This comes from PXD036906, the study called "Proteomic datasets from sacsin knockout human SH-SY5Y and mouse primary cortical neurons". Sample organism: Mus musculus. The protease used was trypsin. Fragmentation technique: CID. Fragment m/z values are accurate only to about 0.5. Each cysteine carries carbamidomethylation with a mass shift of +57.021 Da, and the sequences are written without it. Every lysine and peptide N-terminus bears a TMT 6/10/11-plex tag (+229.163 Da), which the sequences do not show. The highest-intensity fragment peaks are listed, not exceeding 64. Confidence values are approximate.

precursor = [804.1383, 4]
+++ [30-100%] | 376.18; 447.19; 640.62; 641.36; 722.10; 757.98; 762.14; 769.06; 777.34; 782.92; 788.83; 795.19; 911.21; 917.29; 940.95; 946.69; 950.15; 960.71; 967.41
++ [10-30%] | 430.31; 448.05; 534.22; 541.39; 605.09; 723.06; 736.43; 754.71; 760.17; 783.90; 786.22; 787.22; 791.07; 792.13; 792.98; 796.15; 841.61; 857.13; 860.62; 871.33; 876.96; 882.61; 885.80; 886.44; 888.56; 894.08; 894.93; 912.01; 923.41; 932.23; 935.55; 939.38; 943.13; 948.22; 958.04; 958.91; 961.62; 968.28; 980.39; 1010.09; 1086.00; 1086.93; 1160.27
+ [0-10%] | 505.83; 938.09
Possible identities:
* MVEYEEAQAYADDNSLLFMETSAK (confidence 90%)
Mods: only the fixed ones
Formula: C135[13C]8H219N29[15N]2O48S2
From protein: Ras-related protein Rab-5B (Rab5b, P61021)
Location: 142-165
Organism: Mus musculus
Precursor neutral mass: 3212.524 Da
Order not shown by the fragments: M1-A9, A11-D12, D13-F18, M19-T21
Assigned peaks:
376.18	y1
447.19	y2
534.22	y3
792.98	y12^2+
886.44	y14^2+
967.41	y15^2+
1160.27	b18^2+
430.31	y2-NH3
448.05	y2 isotope